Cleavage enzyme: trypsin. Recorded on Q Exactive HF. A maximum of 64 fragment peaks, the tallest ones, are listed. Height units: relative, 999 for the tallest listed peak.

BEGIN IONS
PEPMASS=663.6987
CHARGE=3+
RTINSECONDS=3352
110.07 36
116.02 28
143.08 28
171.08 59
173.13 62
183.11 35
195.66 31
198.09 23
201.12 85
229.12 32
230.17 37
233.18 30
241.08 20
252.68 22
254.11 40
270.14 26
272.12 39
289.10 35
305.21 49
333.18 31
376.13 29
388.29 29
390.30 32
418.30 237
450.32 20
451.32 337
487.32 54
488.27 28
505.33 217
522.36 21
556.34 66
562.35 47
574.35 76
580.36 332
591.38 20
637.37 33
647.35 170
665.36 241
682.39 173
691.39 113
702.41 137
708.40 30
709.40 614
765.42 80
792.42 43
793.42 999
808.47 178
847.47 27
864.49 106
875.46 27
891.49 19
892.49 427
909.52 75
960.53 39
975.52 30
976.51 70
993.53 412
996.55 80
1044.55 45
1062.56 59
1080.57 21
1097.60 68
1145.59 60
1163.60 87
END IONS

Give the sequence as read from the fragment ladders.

With a charge of 3+, the precursor at m/z 663.6987 amounts to 1988.074 Da as a neutral molecule.

y-ion ladder, read starting at the C-terminus, from H2O plus a proton (19.018):
y1 451.32: +432.30 = K(+304.21)
y2 580.36: +129.04 = E
y3 709.40: +129.04 = E
y4 808.47: +99.07 = V
y5 909.52: +101.05 = T
y6 996.55: +87.03 = S
y7 1097.60: +101.05 = T
The whole peptide (MH+) lies 891.48 above the last y ion, matching an unresolved gap

b ladder as read from the N-terminus, with a proton (1.007) as the base:
b1 418.30: +417.29 = L/I with the terminal +304.21
b2 505.33: +87.03 = S
b3 665.36: +160.03 = C(+57.02)
b4 793.42: +128.06 = Q
b5 892.49: +99.07 = V
b6 993.53: +101.04 = T
b7 1080.57: +87.04 = S

Matched to (tmtpro)-ISC(cam)QVTSTVEEK(tmtpro), 1988.075 Da calc. These steps cannot tell L from I.

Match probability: 0.99
Identified fragments: 173.13 is int VT-CO, 183.11 is int VT-H2O, 201.12 is int VT, 229.12 is int VE, 289.10 is int C(cam)Q, 305.21 is intact tag, 376.13 is int SC(cam)Q, 390.30 is a1, 418.30 is b1, 451.32 is y1, 487.32 is b2-H2O, 505.33 is b2, 562.35 is y2-H2O, 580.36 is y2, 637.37 is a3, 647.35 is b3-H2O, 665.36 is b3, 691.39 is y3-H2O, 709.40 is y3, 765.42 is a4, 793.42 is b4, 808.47 is y4, 864.49 is a5, 875.46 is b5-NH3, 892.49 is b5, 909.52 is y5, 975.52 is b6-H2O, 976.51 is b6-NH3, 993.53 is b6, 996.55 is y6, 1062.56 is b7-H2O, 1080.57 is b7, 1097.60 is y7, 1163.60 is b8-H2O